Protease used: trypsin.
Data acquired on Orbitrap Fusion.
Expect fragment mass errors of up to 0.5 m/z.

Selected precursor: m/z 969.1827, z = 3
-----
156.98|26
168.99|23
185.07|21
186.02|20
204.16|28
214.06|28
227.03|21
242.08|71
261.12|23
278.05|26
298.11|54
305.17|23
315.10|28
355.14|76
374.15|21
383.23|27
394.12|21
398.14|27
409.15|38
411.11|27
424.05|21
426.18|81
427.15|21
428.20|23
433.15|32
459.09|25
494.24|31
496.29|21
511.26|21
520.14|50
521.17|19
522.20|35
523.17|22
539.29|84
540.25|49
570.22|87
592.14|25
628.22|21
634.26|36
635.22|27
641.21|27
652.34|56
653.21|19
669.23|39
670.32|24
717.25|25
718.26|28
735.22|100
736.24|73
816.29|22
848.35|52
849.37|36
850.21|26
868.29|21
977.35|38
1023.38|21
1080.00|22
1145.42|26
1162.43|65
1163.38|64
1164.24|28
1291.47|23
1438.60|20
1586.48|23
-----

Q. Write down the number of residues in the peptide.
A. Number of residues: 27.

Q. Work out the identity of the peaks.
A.
  204.16 y2 +GK
  305.17 y3 +T
  433.15 y4 +Q
  520.14 y5 +S
  634.26 y6 +N
  735.22 y7 +T
  848.35 y8 +I
  977.35 y9 +E
  1162.43 y11 +GQ
  1291.47 y12 +E
  1438.60 y13 +F
  185.07 b2 +AI
  298.11 b3 +L
  426.18 b4 +Q
  539.29 b5 +L
  652.34 b6 +I
  717.25 y7-H2O
  718.26 y7-NH3
  1145.42 y11-NH3
  409.15 b4-NH3
  522.20 b5-NH3
  156.98 a2
  398.14 a4
  511.26 a5
  427.15 b4 13C
  521.17 y5 13C
  653.21 b6 13C
  849.37 y8 13C

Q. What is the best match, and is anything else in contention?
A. AILQLIPVTSGQVFFEGQEITNSQTGK, 0.99

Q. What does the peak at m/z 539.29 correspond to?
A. m/z 539.29: b5, the first 5 residues (AILQL), charge 1+.

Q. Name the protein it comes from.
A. ABC transporter related (Tery_0199, Q119Y6), residues 446 to 472.

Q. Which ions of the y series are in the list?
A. y2, y3, y4, y5, y6, y7, y8, y9, y11, y12 and y13.